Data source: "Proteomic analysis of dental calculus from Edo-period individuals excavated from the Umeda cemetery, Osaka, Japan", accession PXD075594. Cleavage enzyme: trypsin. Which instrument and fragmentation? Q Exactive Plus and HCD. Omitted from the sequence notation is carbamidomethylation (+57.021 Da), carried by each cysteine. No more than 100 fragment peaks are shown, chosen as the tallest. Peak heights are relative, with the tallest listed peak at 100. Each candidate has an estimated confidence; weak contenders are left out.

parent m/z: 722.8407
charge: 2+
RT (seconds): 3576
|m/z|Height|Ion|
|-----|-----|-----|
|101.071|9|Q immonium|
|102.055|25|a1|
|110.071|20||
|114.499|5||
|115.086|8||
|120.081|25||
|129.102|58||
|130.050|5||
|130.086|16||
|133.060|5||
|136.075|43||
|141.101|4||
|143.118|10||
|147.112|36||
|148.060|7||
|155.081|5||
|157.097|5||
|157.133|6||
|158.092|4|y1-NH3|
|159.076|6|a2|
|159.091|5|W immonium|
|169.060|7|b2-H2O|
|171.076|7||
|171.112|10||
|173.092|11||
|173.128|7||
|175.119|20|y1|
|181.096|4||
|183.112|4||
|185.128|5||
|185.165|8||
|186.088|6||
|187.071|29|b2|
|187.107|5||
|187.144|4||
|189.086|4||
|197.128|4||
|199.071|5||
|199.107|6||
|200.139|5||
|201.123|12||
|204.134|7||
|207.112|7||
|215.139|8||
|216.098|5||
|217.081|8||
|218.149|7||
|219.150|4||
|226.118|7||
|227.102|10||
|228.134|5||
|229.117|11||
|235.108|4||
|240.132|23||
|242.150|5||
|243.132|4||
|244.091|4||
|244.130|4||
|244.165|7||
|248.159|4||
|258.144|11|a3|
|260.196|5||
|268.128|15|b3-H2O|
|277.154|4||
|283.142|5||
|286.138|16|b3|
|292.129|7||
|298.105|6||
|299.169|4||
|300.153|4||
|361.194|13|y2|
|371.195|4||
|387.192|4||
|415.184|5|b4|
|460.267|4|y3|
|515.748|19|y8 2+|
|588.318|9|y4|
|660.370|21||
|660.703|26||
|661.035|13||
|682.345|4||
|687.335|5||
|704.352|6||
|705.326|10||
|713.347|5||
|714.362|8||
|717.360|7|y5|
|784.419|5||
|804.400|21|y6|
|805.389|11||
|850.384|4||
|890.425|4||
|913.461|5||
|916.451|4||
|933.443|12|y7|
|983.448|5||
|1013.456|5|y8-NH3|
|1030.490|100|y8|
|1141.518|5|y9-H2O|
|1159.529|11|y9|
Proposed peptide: EGVEPQ(deam)SEQVWR - 0.98
Molecular formula: C62H93N17O23
Error: +2.6 ppm
Bonds covered: 10 of 11
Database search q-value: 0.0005
Precursor neutral mass: 1443.667 Da
Order taken from the database: E1-G2